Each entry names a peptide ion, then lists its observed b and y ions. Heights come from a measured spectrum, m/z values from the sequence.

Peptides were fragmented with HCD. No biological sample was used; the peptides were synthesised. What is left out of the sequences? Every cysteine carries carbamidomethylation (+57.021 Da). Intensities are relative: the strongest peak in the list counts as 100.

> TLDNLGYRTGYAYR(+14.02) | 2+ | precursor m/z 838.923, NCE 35
189.135 49 y1
215.139 19 b2
330.166 14 b3
352.198 3 y2
423.235 3 y3
444.209 10 b4
557.293 3 b5
560.780 3 y9²⁺
586.298 2 y4
617.322 3 y10²⁺
643.320 13 y5
674.344 100 y11²⁺
731.857 5 y12²⁺
744.367 22 y6
788.399 2 y13²⁺
933.479 3 b8
1325.648 7 b12
1462.707 3 y12
1488.712 6 b13

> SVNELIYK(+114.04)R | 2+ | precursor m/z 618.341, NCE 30
175.119 19 y1
187.108 21 b2
301.151 19 b3
417.257 13 y2
430.193 24 b4
468.269 2 y6²⁺
543.277 13 b5
580.320 93 y3
656.361 3 b6
693.404 100 y4
806.488 74 y5
935.531 32 y6
1049.574 59 y7

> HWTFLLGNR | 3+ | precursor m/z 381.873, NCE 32
175.119 26 y1
230.137 3 y4²⁺
289.162 5 y2
324.146 59 b2
346.183 100 y3
425.193 26 b3
459.267 89 y4
572.262 20 b4
572.352 10 y5
685.346 7 b5

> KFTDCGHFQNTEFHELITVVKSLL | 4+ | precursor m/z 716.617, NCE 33
132.102 14 y1
245.186 22 y2
276.171 16 b2
332.218 5 y3
423.682 24 b7²⁺
460.313 51 y4
492.245 19 b4
497.216 8 b8²⁺
559.381 30 y5
561.245 8 b9²⁺
583.919 51 b14³⁺
618.267 16 b10²⁺
626.387 5 y11²⁺
626.934 100 b15³⁺
652.276 3 b5
658.450 14 y6
664.628 43 b16³⁺
668.791 8 b11²⁺
702.323 11 b17³⁺
709.297 5 b6
733.312 43 b12²⁺
736.006 16 b18³⁺
759.497 30 y7
806.846 41 b13²⁺
846.356 22 b7
863.432 8 y22³⁺
872.582 11 y8
875.376 14 b14²⁺
912.455 5 y23³⁺
939.897 14 b15²⁺
985.666 5 y9
993.425 8 b8
996.439 14 b16²⁺
1052.981 5 b17²⁺
1103.505 5 b18²⁺
1153.039 5 b19²⁺

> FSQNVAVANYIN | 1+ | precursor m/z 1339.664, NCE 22
246.145 1 y2
363.166 1 b3
409.208 2 y3
477.209 3 b4
523.251 4 y4
576.278 23 b5
594.288 10 y5
647.315 36 b6
693.357 30 y6
746.383 93 b7
764.394 40 y7
817.420 56 b8
863.462 7 y8
931.463 33 b9
977.505 6 y9
1094.526 100 b10
1105.564 5 y10
1207.611 71 b11

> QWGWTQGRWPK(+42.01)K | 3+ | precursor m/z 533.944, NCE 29
147.113 11 y1
315.145 2 b2
317.218 3 y2
407.240 6 y6²⁺
414.271 9 y3
471.269 12 y7²⁺
521.793 79 y8²⁺
600.350 4 y4
614.833 16 y9²⁺
643.344 100 y10²⁺
727.360 8 b11²⁺
736.383 10 y11²⁺
813.473 8 y6
941.532 4 y7
1042.579 4 y8

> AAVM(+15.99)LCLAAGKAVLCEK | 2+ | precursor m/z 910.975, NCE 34
143.081 13 b2
147.113 53 y1
242.150 100 b3
276.155 28 y2
389.185 65 b4
436.186 74 y3
502.269 23 b5
549.270 70 y4
648.339 32 y5
660.344 14 y12²⁺
662.300 23 b6
716.886 17 y13²⁺
719.376 49 y6
790.404 13 y14²⁺
846.421 34 b8
904.492 70 y8
975.529 79 y9
1046.566 88 y10
1159.650 70 y11
1319.681 75 y12
1432.765 43 y13

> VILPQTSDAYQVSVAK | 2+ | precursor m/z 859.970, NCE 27
147.113 2 y1
213.160 25 b2
218.150 4 y2
326.244 4 b3
404.250 4 y4
697.352 100 y13²⁺
753.894 31 y14²⁺
794.441 3 y7
865.478 3 y8
980.505 3 y9
1067.537 7 y10
1168.584 15 y11
1296.643 4 y12
1393.696 33 y13
1506.780 3 y14